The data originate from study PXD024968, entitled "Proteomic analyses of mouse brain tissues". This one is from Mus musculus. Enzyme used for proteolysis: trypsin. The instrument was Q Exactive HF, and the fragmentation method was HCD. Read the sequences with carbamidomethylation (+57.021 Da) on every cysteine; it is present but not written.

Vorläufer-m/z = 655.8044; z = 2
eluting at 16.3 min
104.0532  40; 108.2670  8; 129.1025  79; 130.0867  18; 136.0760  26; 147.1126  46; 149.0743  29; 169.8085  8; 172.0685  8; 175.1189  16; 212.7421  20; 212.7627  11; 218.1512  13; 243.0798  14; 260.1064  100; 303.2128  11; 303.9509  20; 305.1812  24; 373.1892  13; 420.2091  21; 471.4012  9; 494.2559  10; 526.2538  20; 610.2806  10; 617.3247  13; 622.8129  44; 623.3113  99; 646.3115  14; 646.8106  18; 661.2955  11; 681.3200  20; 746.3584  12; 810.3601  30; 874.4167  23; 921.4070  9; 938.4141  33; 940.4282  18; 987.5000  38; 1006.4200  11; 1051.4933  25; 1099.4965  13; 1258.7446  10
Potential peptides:
#1 MQLQEACM(ox)RK | 0.99
Modifications: oxidation on M8
Calculated mass: 1309.5941 Da
Explained intensity: 53%
Observed mass: 1309.594 Da
Ion assignments: [(104.0532, "immonium M"), (129.1025, "y1-H2O"), (130.0867, "y1-NH3"), (147.1126, "y1"), (243.0798, "b2-NH3"), (260.1064, "b2"), (303.2128, "y2"), (373.1892, "b3"), (494.2559, "y8-CH4SO²⁺"), (526.2538, "y8²⁺"), (610.2806, "y4"), (681.3200, "y5"), (746.3584, "y6-CH4SO"), (810.3601, "y6"), (874.4167, "y7-CH4SO"), (938.4141, "y7"), (987.5000, "y8-CH4SO"), (1051.4933, "y8")]